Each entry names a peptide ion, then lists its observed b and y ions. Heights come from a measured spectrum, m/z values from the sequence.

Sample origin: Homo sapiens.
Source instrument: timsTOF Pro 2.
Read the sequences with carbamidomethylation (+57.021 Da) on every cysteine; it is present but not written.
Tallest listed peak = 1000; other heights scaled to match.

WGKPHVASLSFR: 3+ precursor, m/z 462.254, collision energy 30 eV
322.187 (380) = y2
372.203 (157) = b3
409.219 (307) = y3
458.754 (440) = y8^2
469.256 (133) = b4
507.280 (464) = y9^2
522.303 (500) = y4
606.315 (60) = b5
609.336 (850) = y5
680.373 (1000) = y6
779.441 (271) = y7
916.500 (181) = y8
1013.553 (175) = y9

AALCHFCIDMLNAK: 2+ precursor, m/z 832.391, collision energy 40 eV
218.150 (252) = y2
256.166 (219) = b3
332.193 (585) = y3
416.196 (488) = b4
445.277 (1000) = y4
553.255 (553) = b5
576.317 (976) = y5
691.344 (675) = y6
700.324 (350) = b6
804.428 (325) = y7
860.354 (398) = b7
964.459 (439) = y8
973.438 (211) = b8
1088.465 (455) = b9
1111.527 (545) = y9
1219.506 (626) = b10
1248.586 (537) = y10
1332.590 (211) = b11
1408.617 (89) = y11
1446.633 (81) = b12
1517.670 (195) = b13
1521.701 (179) = y12

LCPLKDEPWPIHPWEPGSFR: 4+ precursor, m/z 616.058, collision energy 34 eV
274.122 (154) = b2
322.187 (141) = y2
409.219 (128) = y3
466.241 (64) = y4
488.238 (359) = y8^2
556.767 (103) = y9^2
563.294 (378) = y5
618.808 (436) = b10^2
661.836 (340) = y11^2
692.336 (77) = y6
754.875 (353) = y12^2
878.416 (205) = y7
925.436 (461) = y15^2
975.468 (1000) = y8
989.484 (179) = y16^2
1112.527 (353) = y9
1225.611 (83) = y10
1236.608 (365) = b10
1322.664 (321) = y11

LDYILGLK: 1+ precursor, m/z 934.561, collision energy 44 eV
317.218 (319) = y3
392.182 (292) = b3
430.302 (861) = y4
505.266 (167) = b4
543.386 (292) = y5
618.350 (153) = b5
675.371 (1000) = b6
706.450 (944) = y6
788.455 (750) = b7
821.477 (306) = y7